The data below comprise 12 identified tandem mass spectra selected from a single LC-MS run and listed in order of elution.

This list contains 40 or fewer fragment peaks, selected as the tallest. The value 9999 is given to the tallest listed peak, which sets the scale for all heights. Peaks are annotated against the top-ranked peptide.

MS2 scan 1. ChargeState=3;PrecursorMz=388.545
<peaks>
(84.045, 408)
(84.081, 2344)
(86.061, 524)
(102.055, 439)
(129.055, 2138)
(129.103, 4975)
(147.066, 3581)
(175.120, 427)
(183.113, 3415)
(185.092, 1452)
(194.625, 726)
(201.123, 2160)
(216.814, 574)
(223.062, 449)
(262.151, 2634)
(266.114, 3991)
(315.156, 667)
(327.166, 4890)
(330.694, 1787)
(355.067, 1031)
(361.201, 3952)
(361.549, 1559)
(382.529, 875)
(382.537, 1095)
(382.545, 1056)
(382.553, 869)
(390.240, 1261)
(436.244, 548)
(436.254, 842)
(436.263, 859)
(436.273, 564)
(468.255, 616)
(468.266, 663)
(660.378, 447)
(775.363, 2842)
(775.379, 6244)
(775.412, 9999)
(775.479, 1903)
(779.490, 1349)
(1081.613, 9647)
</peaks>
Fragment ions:
m/z 262.15: y2
m/z 84.08: Imm-K-NH3
m/z 201.12: a2
m/z 330.69: y6(2+)
m/z 390.24: y3
m/z 382.55: precursor-H2O(3+)
m/z 468.26: y8(2+)
m/z 660.38: y6
m/z 102.06: a1
m/z 175.12: y1
m/z 84.05: Imm-E-H2O
Plausible peptides:
  EVM[Oxidation]KGNVKSR - fairly confident

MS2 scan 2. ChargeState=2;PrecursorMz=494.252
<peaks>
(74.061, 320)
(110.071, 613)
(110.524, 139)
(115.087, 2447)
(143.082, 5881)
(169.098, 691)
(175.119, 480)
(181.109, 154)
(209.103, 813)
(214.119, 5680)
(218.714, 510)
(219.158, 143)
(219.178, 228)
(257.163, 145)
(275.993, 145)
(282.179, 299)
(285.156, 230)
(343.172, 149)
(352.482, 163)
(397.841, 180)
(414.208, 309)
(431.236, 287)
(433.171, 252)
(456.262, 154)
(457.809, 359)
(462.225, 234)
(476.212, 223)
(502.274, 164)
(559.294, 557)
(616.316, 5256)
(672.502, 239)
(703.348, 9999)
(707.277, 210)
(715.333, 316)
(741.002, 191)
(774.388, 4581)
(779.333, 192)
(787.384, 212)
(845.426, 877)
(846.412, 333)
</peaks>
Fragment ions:
m/z 703.35: y7
m/z 143.08: b2
m/z 214.12: b3
m/z 616.32: y6
m/z 774.39: y8
m/z 115.09: a2
m/z 845.43: y9
m/z 559.29: y5
m/z 175.12: y1
m/z 414.21: y3-NH3
m/z 431.24: y3
m/z 285.16: b4
m/z 502.27: y4
m/z 343.17: y7-H2O(2+)
m/z 257.16: a4
Plausible peptides:
  AAAASGGAQQR - confident

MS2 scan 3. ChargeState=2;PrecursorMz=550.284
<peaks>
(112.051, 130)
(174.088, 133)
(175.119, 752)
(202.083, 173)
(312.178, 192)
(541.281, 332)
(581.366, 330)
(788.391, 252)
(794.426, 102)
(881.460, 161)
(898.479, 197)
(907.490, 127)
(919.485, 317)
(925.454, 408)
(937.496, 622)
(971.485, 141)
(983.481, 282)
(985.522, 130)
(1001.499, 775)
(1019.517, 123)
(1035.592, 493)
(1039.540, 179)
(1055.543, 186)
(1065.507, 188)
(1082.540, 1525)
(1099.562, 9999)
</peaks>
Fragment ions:
m/z 1099.56: precursor
m/z 175.12: y1
m/z 925.45: b8
m/z 541.28: precursor-H2O(2+)
m/z 581.37: y4
m/z 788.39: b7
m/z 898.48: y7
m/z 312.18: y2
m/z 202.08: b2
m/z 881.46: y7-NH3
m/z 174.09: a2
m/z 985.52: y8
m/z 794.43: y6-NH3
Plausible peptides:
  NSSTEIRHR - confident

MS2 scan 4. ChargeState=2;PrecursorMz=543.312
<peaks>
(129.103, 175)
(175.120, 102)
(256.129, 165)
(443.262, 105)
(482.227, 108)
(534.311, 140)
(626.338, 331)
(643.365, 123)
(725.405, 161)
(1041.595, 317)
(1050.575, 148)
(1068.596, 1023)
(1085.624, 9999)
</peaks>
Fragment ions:
m/z 1085.62: precursor
m/z 626.34: y5-NH3
m/z 725.41: y6-NH3
m/z 534.31: precursor-H2O(2+)
m/z 643.37: y5
m/z 443.26: b4
m/z 175.12: y1
Plausible peptides:
  NTKVPRNTR - fairly confident

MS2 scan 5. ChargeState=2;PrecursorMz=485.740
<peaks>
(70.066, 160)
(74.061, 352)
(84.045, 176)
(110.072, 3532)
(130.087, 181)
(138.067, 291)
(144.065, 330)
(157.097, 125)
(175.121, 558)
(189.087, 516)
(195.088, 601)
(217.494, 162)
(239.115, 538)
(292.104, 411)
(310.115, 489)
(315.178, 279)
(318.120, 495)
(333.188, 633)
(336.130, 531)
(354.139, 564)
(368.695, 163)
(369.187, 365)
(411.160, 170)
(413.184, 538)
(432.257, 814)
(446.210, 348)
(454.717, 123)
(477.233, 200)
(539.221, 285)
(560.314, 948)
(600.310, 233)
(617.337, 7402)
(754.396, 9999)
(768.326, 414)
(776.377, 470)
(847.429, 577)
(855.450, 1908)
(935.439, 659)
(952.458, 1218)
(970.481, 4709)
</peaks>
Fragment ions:
m/z 754.40: y7
m/z 617.34: y6
m/z 110.07: Imm-H
m/z 855.45: y8
m/z 560.31: y5
m/z 432.26: y4
m/z 333.19: y3
m/z 195.09: int HG
m/z 354.14: b3
m/z 175.12: y1
m/z 239.12: int TH
m/z 336.13: b3-H2O
m/z 189.09: a2
m/z 369.19: y7-NH3(2+)
m/z 74.06: Imm-T
m/z 539.22: b5
m/z 315.18: y3-H2O
m/z 600.31: y6-NH3
m/z 84.05: Imm-Q-NH3
m/z 411.16: b4
m/z 368.70: y7-H2O(2+)
m/z 157.10: int VG
Plausible peptides:
  DTHGQVGTR - confident

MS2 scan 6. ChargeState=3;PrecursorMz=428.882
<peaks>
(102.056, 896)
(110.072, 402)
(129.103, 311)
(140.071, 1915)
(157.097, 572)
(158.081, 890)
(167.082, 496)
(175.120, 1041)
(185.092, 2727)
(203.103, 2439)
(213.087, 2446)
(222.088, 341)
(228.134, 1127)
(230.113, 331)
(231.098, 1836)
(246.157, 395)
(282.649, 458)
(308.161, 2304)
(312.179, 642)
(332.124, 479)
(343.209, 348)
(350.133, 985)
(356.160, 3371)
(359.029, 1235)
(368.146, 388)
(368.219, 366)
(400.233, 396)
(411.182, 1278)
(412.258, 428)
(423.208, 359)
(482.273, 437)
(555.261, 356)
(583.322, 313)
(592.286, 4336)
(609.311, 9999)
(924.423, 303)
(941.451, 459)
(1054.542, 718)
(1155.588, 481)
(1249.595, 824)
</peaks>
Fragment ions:
m/z 213.09: b2-H2O
m/z 203.10: a2
m/z 231.10: b2
m/z 175.12: y1
m/z 102.06: a1
m/z 1054.54: y8
m/z 312.18: y2
m/z 1155.59: y9
m/z 941.45: y7
m/z 482.27: b4-H2O
m/z 110.07: Imm-H
m/z 423.21: precursor-NH3(3+)
m/z 555.26: y4
m/z 583.32: b5-H2O
m/z 924.42: y7-NH3
Plausible peptides:
  ETLRTENEHR - confident

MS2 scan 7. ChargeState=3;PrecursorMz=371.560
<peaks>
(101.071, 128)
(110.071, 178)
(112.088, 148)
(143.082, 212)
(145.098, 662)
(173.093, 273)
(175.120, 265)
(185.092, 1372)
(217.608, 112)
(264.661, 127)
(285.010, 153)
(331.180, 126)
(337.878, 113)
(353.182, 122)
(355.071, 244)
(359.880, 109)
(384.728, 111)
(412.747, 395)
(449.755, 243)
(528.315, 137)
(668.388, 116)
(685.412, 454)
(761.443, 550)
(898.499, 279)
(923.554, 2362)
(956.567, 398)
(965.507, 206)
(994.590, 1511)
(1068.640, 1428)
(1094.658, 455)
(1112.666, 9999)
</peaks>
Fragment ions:
m/z 1112.67: precursor
m/z 923.55: y8-NH3
m/z 994.59: y9-NH3
m/z 145.10: a2
m/z 685.41: y6
m/z 412.75: y7-NH3(2+)
m/z 173.09: b2
m/z 175.12: y1
m/z 112.09: Imm-R-NH3
m/z 668.39: y6-NH3
m/z 337.88: y9(3+)
m/z 384.73: b7(2+)
Plausible peptides:
  TAVRPSRVAR - fairly confident

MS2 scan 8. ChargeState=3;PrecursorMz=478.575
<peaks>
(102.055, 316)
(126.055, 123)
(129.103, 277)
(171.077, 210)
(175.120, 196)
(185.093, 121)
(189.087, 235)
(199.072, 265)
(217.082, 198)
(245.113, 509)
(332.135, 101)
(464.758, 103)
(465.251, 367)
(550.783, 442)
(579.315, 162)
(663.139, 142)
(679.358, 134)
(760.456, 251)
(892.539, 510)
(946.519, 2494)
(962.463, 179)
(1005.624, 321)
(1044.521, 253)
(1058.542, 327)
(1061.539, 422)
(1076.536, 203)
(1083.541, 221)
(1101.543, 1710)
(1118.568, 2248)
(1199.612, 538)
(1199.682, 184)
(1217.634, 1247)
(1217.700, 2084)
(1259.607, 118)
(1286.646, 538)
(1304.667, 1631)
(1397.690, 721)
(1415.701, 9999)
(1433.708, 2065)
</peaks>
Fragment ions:
m/z 946.52: y8
m/z 1118.57: y10
m/z 1433.71: precursor
m/z 1101.54: y10-NH3
m/z 1304.67: y12
m/z 1217.63: y11
m/z 1286.65: y12-H2O
m/z 550.78: y10-H2O(2+)
m/z 1061.54: y9
m/z 465.25: y8-NH3(2+)
m/z 102.06: a1
m/z 199.07: b2-H2O
m/z 1044.52: y9-NH3
m/z 760.46: y6
m/z 189.09: a2
m/z 217.08: b2
m/z 175.12: y1
m/z 1259.61: b12
m/z 464.76: y8-H2O(2+)
Plausible peptides:
  ESVGDGERVSRSR - confident

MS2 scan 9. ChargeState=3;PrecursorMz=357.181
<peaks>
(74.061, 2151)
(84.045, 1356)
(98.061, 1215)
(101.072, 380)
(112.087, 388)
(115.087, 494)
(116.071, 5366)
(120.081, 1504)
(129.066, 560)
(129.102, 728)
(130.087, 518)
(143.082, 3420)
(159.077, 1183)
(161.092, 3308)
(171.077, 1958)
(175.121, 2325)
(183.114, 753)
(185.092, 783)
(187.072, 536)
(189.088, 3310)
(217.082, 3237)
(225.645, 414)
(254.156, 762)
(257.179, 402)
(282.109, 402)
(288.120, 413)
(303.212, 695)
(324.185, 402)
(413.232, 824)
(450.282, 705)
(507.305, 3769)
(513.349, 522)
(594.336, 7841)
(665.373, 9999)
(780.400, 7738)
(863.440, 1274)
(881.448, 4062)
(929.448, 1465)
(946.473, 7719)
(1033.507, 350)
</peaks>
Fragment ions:
m/z 665.37: y6
m/z 594.34: y5
m/z 780.40: y7
m/z 881.45: y8
m/z 507.31: y4
m/z 189.09: b2
m/z 161.09: a2
m/z 217.08: int TD
m/z 175.12: y1
m/z 74.06: Imm-T
m/z 171.08: b2-H2O
m/z 120.08: Imm-F
m/z 863.44: y8-H2O
m/z 159.08: int AS
m/z 254.16: y4(2+)
m/z 450.28: y3
m/z 303.21: y2
m/z 187.07: int DA
m/z 225.65: y3(2+)
m/z 288.12: int TDA
m/z 324.19: y6-H2O(2+)
m/z 112.09: Imm-R-NH3
Plausible peptides:
  STTDASGFKR - confident

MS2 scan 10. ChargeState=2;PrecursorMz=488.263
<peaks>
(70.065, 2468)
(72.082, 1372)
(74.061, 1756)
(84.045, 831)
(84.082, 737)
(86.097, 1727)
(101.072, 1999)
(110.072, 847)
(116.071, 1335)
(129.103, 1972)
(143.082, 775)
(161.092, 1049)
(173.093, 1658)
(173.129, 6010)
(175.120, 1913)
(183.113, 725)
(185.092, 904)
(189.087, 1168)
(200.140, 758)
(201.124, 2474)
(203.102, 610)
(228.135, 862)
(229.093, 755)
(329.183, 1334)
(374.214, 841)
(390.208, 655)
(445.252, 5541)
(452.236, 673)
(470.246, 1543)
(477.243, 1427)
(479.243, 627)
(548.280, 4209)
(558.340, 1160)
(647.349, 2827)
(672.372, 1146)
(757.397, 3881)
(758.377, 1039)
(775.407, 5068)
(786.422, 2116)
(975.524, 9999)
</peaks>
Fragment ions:
m/z 975.52: precursor
m/z 173.13: a2
m/z 775.41: y7
m/z 548.28: y5
m/z 757.40: y7-H2O
m/z 647.35: y6
m/z 201.12: b2
m/z 101.07: Imm-Q
m/z 175.12: y1
m/z 74.06: a1
m/z 477.24: y4
m/z 72.08: Imm-V
m/z 329.18: b3
m/z 758.38: y7-NH3
m/z 228.14: int VQ
m/z 84.05: Imm-Q-NH3
m/z 200.14: int VQ-CO
m/z 183.11: b2-H2O
m/z 390.21: y3
Plausible peptides:
  TVQVASSQR - fairly confident
Another precursor seems to contribute: STNNIAQAR (2+, m/z 487.76): b2 189.09, y3 374.21, y4 445.25, y5 558.34, y7 786.42

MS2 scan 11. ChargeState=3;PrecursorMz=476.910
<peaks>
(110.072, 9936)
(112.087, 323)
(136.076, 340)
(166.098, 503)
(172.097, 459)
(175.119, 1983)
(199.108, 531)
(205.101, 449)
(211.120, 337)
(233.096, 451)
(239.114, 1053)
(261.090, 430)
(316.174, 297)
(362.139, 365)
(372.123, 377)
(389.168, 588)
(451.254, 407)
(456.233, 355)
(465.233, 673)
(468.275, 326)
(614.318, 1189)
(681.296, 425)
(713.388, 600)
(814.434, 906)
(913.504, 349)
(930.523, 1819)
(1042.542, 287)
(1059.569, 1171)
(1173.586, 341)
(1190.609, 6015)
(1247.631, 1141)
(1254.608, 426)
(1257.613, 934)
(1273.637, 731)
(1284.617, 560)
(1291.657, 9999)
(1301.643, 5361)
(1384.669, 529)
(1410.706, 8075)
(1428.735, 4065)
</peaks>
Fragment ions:
m/z 1291.66: y10
m/z 110.07: Imm-H
m/z 1190.61: y9
m/z 175.12: y1
m/z 930.52: y7
m/z 614.32: y4-NH3
m/z 1059.57: y8
m/z 239.11: b2
m/z 814.43: y6-NH3
m/z 1273.64: y10-H2O
m/z 713.39: y5-NH3
m/z 233.10: int TM
m/z 205.10: int TM-CO
m/z 261.09: int ME
m/z 1254.61: b10
m/z 681.30: b6-H2O
m/z 451.25: y3-NH3
m/z 362.14: int TME
m/z 913.50: y7-NH3
m/z 1173.59: y9-NH3
m/z 136.08: Imm-Y
m/z 211.12: a2
m/z 468.28: y3
m/z 112.09: Imm-R-NH3
m/z 316.17: y4(2+)
m/z 1042.54: y8-NH3
Plausible peptides:
  HTMEVTVYHRR - confident

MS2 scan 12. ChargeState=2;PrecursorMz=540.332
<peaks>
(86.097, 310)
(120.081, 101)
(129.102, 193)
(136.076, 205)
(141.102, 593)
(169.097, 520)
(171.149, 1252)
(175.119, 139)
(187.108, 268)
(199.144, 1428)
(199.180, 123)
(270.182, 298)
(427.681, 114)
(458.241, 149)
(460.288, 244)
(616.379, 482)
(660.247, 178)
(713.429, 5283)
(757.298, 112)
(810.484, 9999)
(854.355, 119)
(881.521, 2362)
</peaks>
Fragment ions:
m/z 810.48: y8
m/z 713.43: y7
m/z 881.52: y9
m/z 199.14: b2
m/z 171.15: a2
m/z 141.10: int AP-CO
m/z 169.10: int AP
m/z 616.38: y6
m/z 270.18: b3
m/z 187.11: int VS
m/z 460.29: y4
m/z 175.12: y1
Plausible peptides:
  VVAPPGVVVSR - confident

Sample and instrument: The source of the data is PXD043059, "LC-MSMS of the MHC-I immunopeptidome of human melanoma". Species: Homo sapiens. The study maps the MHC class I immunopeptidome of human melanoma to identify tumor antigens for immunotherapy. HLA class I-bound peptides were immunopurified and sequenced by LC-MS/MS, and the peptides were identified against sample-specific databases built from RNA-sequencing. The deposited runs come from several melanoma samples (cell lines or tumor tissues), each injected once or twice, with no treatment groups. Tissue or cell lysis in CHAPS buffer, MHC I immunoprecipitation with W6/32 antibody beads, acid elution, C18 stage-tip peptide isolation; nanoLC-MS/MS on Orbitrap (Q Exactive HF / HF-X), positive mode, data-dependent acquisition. Conditions of this sample: extract: MHC class I immunoprecipitated peptides. The experiment did not involve protease digestion of the sample.